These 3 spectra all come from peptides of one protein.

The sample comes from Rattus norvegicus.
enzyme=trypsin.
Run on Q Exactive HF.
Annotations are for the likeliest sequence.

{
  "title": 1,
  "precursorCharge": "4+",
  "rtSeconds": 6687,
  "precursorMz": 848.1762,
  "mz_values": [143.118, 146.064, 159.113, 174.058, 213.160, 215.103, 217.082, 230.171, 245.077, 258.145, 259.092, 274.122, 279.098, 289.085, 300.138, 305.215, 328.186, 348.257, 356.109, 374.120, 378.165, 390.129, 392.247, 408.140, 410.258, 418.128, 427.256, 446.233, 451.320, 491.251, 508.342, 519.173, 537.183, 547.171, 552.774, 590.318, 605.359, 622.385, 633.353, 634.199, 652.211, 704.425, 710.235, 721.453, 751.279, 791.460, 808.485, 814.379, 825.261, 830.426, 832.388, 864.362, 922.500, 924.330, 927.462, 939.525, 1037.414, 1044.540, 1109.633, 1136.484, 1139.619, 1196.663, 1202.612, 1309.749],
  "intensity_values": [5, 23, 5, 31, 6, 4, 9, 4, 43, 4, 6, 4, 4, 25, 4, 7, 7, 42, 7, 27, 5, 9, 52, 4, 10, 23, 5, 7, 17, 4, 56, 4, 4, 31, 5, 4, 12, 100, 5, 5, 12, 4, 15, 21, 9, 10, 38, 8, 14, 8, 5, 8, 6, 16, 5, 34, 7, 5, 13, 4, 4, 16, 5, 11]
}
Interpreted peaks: y1 +K[+304.2071] at 451.320, y2 +G at 508.342, y3 +N at 622.385, y4 +V at 721.453, y5 +S at 808.485, y6 +M at 939.525, y8 +GI at 1109.633, y9 +S at 1196.663, y10 +L at 1309.749, b1 +[+42.0106]-M at 174.058, b2 +D at 289.085, b3 +E at 418.128, b4 +E at 547.171, b5 +Y at 710.235, b6 +D at 825.261, b7 +V at 924.330, b8 +I at 1037.414, b9 +V at 1136.484, y3-17 at 605.359, y4-17 at 704.425, y5-17 at 791.460, y6-17 at 922.500, y9-17(2+) at 590.318, a1 at 146.064, a3 at 390.129, a4 at 519.173, VI internal at 213.160, DV internal at 215.103, DE-28 internal at 217.082, DE internal at 245.077, LSG internal at 258.145, EE internal at 259.092, C[+57.0215]I internal at 274.122, YD internal at 279.098, DVI internal at 328.186, DEE-18 internal at 356.109, DEE internal at 374.120, YDV internal at 378.165, EYD internal at 408.140, DVIV internal at 427.256, YDVI internal at 491.251, DEEY internal at 537.183, whole tag at 305.215
Ranked matches:
1. [+42.0106]-MDEEYDVIVLGTGLTEC[+57.0215]ILSGIMSVNGK[+304.2071], firm

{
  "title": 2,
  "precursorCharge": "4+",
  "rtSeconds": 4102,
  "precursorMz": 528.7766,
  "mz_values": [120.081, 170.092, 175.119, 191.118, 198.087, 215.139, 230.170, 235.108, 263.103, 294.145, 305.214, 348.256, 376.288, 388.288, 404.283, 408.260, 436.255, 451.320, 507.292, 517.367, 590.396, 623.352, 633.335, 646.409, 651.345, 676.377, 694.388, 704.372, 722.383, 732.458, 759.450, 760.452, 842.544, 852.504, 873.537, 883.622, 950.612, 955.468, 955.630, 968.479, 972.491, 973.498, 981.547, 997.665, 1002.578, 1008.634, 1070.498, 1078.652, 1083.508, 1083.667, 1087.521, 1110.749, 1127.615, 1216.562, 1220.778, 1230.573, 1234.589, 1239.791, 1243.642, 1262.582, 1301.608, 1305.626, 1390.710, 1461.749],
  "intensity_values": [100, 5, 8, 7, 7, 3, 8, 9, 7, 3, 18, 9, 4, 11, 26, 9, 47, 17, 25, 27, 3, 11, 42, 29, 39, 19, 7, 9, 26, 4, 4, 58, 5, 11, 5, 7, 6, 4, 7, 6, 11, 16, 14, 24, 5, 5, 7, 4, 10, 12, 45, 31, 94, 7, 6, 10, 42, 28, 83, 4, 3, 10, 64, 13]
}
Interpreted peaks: y1 +R at 175.119, y4 +NMK[+304.2071] at 852.504, y5 +E at 981.547, y7 +DF at 1243.642, y8 +F at 1390.710, y9 +A at 1461.749, b1 +[+304.2071]-M at 436.255, b2 +A at 507.292, b4 +GS at 651.345, b5 +A at 722.383, y2-17 at 590.396, b4-18 at 633.335, b5-18 at 704.372, a1 at 408.260, a4 at 623.352, a5 at 694.388, FD-28 internal at 235.108, FD internal at 263.103, immonium F at 120.081, whole tag at 305.214
Ranked matches:
1. [+304.2071]-MAGSAFDFENMK[+304.2071]R, firm
Apparently also in the isolation window: [+304.2071]-VLENIELNK[+304.2071]K[+304.2071]/4 at m/z 528.84, with y1 at 451.320, b2 at 517.367, b3 at 646.409, b4 at 760.452, b5 at 873.537, y2 at 883.622, y3 at 997.665, b6 at 1002.578, y4 at 1110.749, y5 at 1239.791

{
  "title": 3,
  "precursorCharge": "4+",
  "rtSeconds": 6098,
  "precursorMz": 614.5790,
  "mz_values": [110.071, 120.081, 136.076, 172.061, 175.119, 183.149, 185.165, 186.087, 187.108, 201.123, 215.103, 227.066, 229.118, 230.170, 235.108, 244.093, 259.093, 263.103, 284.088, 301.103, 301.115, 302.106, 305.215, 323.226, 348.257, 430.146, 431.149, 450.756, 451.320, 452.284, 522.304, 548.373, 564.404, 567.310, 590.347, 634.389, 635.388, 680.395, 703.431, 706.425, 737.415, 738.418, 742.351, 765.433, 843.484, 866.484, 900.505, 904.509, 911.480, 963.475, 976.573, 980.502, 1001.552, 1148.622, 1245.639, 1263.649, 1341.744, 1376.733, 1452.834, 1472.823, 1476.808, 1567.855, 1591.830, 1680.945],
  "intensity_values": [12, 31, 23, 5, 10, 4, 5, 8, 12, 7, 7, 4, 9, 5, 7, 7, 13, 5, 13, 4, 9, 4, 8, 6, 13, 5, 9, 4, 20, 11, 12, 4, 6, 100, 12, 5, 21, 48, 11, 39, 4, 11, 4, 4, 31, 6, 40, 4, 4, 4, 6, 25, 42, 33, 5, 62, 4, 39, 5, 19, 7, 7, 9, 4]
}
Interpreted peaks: y1 +R at 175.119, y4 +ALY at 522.304, y5 +L at 635.388, y6 +A at 706.425, y7 +H at 843.484, y8 +G at 900.505, y8(2+) at 450.756, y9 +T at 1001.552, y10 +F at 1148.622, y11 +D at 1263.649, y12 +I at 1376.733, b1 +[+304.2071]-F at 452.284, b2 +D at 567.310, b3 +L at 680.395, b4 +G at 737.415, b6 +QD at 980.502, y11-18 at 1245.639, b6-17 at 963.475, GQ internal at 186.087, DV-28 internal at 187.108, DL-28 internal at 201.123, DV internal at 215.103, DL internal at 229.118, DF-28 internal at 235.108, QD internal at 244.093, DF internal at 263.103, GQD internal at 301.115, immonium H at 110.071, immonium F at 120.081, immonium Y at 136.076, whole tag at 305.215
Ranked matches:
1. [+304.2071]-FDLGQDVIDFTGHALALYR, firm

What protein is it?
Rab GDP dissociation inhibitor alpha (Gdi1, P50398).

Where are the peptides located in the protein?
MDEEYDVIVLGTGLTECILSGIMSVNGK (1-28), FDLGQDVIDFTGHALALYR (175-193), MAGSAFDFENMKR (424-436).

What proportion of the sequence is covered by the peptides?
13% (60 of 447 residues).